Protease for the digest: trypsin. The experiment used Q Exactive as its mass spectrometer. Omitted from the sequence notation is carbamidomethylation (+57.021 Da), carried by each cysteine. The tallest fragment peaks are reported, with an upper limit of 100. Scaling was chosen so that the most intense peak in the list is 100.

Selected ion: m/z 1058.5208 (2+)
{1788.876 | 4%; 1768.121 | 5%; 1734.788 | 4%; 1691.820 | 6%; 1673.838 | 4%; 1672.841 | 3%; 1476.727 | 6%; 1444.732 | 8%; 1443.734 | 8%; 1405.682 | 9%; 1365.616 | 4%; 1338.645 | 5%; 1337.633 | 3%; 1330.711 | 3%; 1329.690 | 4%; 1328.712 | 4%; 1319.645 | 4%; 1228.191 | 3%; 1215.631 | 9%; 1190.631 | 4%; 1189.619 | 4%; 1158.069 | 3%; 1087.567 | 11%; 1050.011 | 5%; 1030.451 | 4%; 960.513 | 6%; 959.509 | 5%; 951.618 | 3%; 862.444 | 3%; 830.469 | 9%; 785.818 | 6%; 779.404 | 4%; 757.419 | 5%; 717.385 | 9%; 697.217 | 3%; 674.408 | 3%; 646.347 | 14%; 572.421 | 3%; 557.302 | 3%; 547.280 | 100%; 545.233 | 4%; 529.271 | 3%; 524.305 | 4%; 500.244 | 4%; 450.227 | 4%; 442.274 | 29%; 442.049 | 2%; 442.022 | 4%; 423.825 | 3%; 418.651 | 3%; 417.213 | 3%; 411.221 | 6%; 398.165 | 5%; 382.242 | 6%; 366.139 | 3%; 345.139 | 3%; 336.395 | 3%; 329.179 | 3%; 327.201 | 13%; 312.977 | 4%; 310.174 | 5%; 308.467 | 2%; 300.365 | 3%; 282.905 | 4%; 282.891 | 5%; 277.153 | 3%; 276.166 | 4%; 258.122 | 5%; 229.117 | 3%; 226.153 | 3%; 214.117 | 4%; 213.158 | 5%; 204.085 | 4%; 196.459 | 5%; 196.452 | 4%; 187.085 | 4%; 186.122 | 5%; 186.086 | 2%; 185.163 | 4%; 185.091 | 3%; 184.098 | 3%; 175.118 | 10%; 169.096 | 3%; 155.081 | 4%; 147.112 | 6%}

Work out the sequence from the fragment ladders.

The precursor's neutral mass is 2115.027 Da, given m/z 1058.5208 and charge 2+.

y ladder (C-terminus first), start = water + proton (19.018):
y1 175.118: +156.100 = R
y2 276.166: +101.048 = T
y4 450.227: +174.061 = maybe S + S
y5 547.280: +97.053 = P
y6 646.347: +99.067 = V
y7 717.385: +71.038 = A
y8 830.469: +113.084 = L/I
y9 959.509: +129.040 = E
y10 1087.567: +128.058 = Q
y11 1215.631: +128.064 = Q
y12 1328.712: +113.081 = L/I
y13 1443.734: +115.022 = D
y15 1672.841: +229.107 = a gap consistent with Q + T
Interval from the last y ion to the full peptide (MH+): 443.19 = residues not identified by this step

b ions in order from the N-terminus, measured from a proton (1.007):
b2 258.122: +257.115 = a gap consistent with A + W, or E + Q
b? 545.233: +287.111 = a gap consistent with T + W

Across the two ladders, b 258.122 to the complement of y 1672.841: 186.08 = a gap consistent with W, or A + D, or E + G
Across the two ladders, b 545.233 to the complement of y 1672.841: 101.03 = T
Across the two ladders, b 545.233 to the complement of y 1443.734: 128.07 = Q

That gives <257.115><186.08>TQDLQQELAVP<174.061>TR; these steps do not settle the rest. Each L may be isoleucine.

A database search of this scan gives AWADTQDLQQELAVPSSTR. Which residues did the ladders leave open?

AW accounts for the 257.115 gap (calc. 257.116).
AD accounts for the 186.08 gap (calc. 186.064).
SS accounts for the 174.061 gap (calc. 174.064).
The peptide's calculated mass is 2115.023 Da.

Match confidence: 99%
Fragment annotation: y5 (547.28); y6 (646.35); y10 (1087.57); y1 (175.12); y7 (717.39); y11 (1215.63); y8 (830.47); y13 iso1 (1444.73); y13 (1443.73); y9 iso1 (960.51); y9 (959.51); b2 (258.12); b5 (545.23); y12 (1328.71); y15 iso1 (1673.84); y4 (450.23); y2 (276.17); int. PS (185.09); int. DTQ (345.14); int. DL (229.12); y5-H2O (529.27); y15 (1672.84)